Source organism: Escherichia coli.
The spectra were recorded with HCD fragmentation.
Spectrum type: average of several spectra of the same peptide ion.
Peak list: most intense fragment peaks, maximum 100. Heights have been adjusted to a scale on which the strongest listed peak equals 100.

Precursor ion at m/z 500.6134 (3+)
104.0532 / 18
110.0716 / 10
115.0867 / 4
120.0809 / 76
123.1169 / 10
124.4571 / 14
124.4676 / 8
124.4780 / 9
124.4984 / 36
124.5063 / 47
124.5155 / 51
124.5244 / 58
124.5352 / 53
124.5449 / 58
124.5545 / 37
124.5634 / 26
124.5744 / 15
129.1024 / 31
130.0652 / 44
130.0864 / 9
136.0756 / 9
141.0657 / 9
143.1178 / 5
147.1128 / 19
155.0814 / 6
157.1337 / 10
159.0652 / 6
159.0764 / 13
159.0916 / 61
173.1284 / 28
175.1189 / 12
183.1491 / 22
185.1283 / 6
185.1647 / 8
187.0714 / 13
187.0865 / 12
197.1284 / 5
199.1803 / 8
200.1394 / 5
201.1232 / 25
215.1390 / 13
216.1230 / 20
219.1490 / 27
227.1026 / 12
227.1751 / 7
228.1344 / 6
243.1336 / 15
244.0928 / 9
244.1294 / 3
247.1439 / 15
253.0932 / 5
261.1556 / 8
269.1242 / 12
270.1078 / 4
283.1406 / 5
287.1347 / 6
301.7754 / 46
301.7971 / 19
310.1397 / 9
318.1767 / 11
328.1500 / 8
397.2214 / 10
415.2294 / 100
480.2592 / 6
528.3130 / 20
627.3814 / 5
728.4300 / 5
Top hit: VFEPLWTVIPGNK (prob. 0.99)
Formula: C73H110N16O18 | Calculated mass: 1498.8184 Da | Share of listed intensity explained: 32% | Protein match: Bifunctional glutathionylspermidine synthetase/amidase (gss, P0AES0) | Residues: 486-498 | Taxon: Escherichia coli | Order not fixed by the main ion series: V1-F2, E3-W6
Interpreted peaks: 147.1128: y1, 261.1556: y2, 318.1767: y3, 415.2294: y4, 528.3130: y5, 627.3814: y6, 728.4300: y7, 247.1439: b2, 129.1024: y1-H2O, 130.0864: y1-NH3, 244.1294: y2-NH3, 397.2214: y4-H2O, 219.1490: a2, 269.1242: int(PGN), 120.0809: F immonium, 159.0916: W immonium